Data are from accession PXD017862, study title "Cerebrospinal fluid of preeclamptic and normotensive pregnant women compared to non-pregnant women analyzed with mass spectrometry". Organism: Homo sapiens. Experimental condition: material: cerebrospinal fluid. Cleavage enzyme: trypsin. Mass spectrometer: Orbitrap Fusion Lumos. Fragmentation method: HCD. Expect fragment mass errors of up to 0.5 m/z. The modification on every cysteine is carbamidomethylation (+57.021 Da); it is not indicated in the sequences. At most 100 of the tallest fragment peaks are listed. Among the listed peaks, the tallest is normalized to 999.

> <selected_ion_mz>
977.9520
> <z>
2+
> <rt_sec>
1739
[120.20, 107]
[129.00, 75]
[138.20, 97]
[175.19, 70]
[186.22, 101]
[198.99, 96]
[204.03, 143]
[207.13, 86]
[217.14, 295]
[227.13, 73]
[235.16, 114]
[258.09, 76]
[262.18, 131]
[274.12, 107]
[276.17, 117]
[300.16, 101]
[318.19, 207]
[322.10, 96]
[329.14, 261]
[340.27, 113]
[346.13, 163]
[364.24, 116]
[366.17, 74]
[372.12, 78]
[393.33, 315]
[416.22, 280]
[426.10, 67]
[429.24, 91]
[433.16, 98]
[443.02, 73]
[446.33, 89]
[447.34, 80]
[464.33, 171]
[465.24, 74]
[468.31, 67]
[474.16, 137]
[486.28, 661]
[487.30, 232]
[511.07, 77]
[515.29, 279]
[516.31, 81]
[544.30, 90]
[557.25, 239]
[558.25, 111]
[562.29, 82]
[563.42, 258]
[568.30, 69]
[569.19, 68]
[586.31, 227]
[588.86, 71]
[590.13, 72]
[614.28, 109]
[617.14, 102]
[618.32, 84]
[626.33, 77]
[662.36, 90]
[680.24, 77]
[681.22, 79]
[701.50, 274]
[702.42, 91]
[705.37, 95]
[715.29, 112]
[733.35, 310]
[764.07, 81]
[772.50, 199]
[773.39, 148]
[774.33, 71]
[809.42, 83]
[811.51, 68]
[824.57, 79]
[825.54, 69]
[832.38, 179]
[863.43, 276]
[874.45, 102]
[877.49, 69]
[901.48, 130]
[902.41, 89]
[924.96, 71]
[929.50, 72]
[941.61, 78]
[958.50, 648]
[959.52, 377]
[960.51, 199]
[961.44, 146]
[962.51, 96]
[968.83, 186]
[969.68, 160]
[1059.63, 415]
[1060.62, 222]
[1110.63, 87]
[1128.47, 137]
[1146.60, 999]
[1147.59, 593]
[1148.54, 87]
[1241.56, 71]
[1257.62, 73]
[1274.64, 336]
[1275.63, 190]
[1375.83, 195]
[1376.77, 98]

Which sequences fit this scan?
#1 FSETDTQSTGEASVVSGPR: very strong

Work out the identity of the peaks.
y1 175.19, a2 207.13, b2-H2O 217.14, b2 235.16, y3 329.14, b3-H2O 346.13, b3 364.24, y4 416.22, b4 465.24, y5 515.29, y5 13C 516.31, b5-H2O 562.29, y6 614.28, b6 681.22, y7 701.50, y7 13C 702.42, y8 772.50, b7 809.42, y9 901.48, y9 13C 902.41, y10-NH3 941.61, y10 958.50, y10 13C 959.52, precursor-H2O(2+) 968.83, y11 1059.63, y11 13C 1060.62, y12 1146.60, y12 13C 1147.59, y13-NH3 1257.62, y13 1274.64, y13 13C 1275.63, y14 1375.83, y14 13C 1376.77

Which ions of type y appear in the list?
y1, y3, y4, y5, y6, y7, y8, y9, y10, y11, y12, y13 and y14.